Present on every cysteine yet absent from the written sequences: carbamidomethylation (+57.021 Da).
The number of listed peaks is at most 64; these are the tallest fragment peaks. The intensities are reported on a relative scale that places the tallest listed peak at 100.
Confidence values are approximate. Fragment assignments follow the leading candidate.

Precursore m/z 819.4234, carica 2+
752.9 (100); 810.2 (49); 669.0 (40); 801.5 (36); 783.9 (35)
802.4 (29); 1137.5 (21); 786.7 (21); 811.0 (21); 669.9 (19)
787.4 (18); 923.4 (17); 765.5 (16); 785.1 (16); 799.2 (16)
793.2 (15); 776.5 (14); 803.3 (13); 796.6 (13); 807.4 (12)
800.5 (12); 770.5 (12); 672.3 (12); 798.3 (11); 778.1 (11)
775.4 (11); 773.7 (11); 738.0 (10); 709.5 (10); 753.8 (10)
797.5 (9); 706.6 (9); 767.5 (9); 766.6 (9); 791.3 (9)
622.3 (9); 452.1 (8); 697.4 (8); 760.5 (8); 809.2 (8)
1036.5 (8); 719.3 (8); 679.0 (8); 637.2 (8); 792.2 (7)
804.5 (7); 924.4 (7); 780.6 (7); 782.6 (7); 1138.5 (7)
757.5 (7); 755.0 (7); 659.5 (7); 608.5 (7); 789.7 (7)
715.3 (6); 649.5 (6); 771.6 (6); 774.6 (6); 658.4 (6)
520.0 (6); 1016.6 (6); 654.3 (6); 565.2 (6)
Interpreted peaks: y4 (452.1) | y5 +I (565.2) | y6 +G (622.3) | y7 +S (709.5) | y9 +VD (923.4) | y10 +I (1036.5) | y11 +T (1137.5) | y15++ (783.9) | b7 (715.3) | b10 +VDS (1016.6) | b7-H2O (697.4) | parent-H2O++ (810.2) | y9 M+1 (924.4) | y11 M+1 (1138.5)
Interpretation: ATNTLTIVDSGIGM[Oxidation]TK, 0.99
Modifications: oxidation on M14; Formula: C68H120N18O26S; Share of listed intensity explained: 22%; Order not shown by the fragments: T2-L5, V8-D9, G13-K16

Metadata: Protease used: trypsin. The technique used to fragment the peptides was CID. Low-resolution MS/MS; allow 0.5 m/z on fragment masses.